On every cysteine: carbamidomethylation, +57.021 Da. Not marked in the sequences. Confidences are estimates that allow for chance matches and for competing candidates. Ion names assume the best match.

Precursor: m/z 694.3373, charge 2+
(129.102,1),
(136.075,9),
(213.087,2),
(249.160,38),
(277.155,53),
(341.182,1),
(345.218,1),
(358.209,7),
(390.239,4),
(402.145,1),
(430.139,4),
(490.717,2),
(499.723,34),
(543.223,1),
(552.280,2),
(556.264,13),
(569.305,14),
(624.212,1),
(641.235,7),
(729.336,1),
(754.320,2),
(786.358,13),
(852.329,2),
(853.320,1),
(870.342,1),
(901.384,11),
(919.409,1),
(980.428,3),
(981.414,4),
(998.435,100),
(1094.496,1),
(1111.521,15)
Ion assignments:
y(1)-H2O: 129.102
Y immonium: 136.075
internal PD: 213.087
a(2): 249.160
b(2): 277.155
y(3)-NH3: 341.182
y(3): 358.209
b(3): 390.239
internal PDGC: 430.139
y(9)-H2O²⁺: 490.717
y(9)²⁺: 499.723
y(5)-NH3: 552.280
y(10)²⁺: 556.264
y(5): 569.305
internal PDGCPN: 641.235
y(6): 729.336
y(7): 786.358
y(8): 901.384
y(9)-H2O: 980.428
y(9)-NH3: 981.414
y(9): 998.435
y(10)-NH3: 1094.496
y(10): 1111.521
Leading candidate: YLLPDGCPNPNK
Confidence in the match: confident, 99%
Calculated mass: 1386.6602 Da | Error: -0.1 ppm | Share of listed intensity explained: 97% | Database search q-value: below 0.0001 | Source protein: Peptidyl-prolyl cis-trans isomerase (cypB, A0A0D8FTG1) | Protein positions: 74-85 | Neutral mass: 1386.660 Da | Peptide ends: one end was not made by the enzyme

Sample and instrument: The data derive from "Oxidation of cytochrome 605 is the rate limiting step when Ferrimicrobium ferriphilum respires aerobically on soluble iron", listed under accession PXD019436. The sample was taken from Ferrimicrobium acidiphilum DSM 19497. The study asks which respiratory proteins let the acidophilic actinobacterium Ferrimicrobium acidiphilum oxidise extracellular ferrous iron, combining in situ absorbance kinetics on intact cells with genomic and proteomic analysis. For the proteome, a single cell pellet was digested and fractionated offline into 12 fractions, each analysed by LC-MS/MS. Recorded for this sample: strain: DSM 19497; material: cells. Proteins were proteolysed with trypsin. Fragmentation: HCD; instrument: Orbitrap Fusion.